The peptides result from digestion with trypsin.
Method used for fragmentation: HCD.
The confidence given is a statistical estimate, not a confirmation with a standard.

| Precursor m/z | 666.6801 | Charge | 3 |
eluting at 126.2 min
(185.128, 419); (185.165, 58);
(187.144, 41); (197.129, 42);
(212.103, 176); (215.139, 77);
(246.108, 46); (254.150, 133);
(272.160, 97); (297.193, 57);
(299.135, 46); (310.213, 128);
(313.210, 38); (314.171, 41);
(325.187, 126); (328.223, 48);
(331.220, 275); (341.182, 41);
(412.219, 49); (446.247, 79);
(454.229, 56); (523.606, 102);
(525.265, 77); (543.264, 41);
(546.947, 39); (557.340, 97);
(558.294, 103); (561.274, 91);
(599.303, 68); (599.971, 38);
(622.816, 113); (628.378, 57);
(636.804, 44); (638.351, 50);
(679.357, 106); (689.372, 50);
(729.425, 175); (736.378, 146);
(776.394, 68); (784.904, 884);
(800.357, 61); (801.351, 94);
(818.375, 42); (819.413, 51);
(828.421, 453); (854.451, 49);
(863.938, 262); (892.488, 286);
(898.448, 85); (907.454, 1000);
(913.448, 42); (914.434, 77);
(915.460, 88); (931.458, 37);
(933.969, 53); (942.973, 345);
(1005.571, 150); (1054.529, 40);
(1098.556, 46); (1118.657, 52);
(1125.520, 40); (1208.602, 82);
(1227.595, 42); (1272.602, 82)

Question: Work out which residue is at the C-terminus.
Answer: R, arginine.

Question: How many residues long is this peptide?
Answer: Its length is 19 residues.

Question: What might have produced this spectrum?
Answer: LASASPNLEAILAADDDRR
Certainty: 0.99
Also possible: none close

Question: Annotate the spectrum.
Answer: y17^2+ = 907.454, y14^2+ = 784.904, y15^2+ = 828.421, b2 = 185.128, y18^2+ = 942.973, y2 = 331.220, y16^2+ = 863.938, int PN = 212.103, y13^2+ = 736.378, b3-H2O = 254.150, b4-H2O = 325.187, y11^2+ = 622.816, y12^2+ = 679.357, y10^2+ = 558.294, b3 = 272.160, y7-NH3 = 801.351, y4 = 561.274, y17-H2O^2+ = 898.448, y3 = 446.247, y8-NH3 = 914.434, int PNLEA = 525.265, y14-NH3^2+ = 776.394, y7-H2O = 800.357, int PNLE = 454.229, y18-H2O^2+ = 933.969, y15-H2O^2+ = 819.413, int PNLEAI = 638.351, b5-H2O = 412.219, int SPN = 299.135, y10-NH3 = 1098.556, int SAS = 246.108, y8-H2O = 913.448, y7 = 818.375, y11-NH3 = 1227.595, int LEA = 314.171, y4-H2O = 543.264, y2-H2O = 313.210, y8 = 931.458
Probably co-isolated: ITILYTAPTAIR/2 at m/z 666.90, with b2 = 215.139, b3 = 328.223, y5 = 557.340, y6 = 628.378, y7 = 729.425, y8 = 892.488, y9 = 1005.571, y10 = 1118.657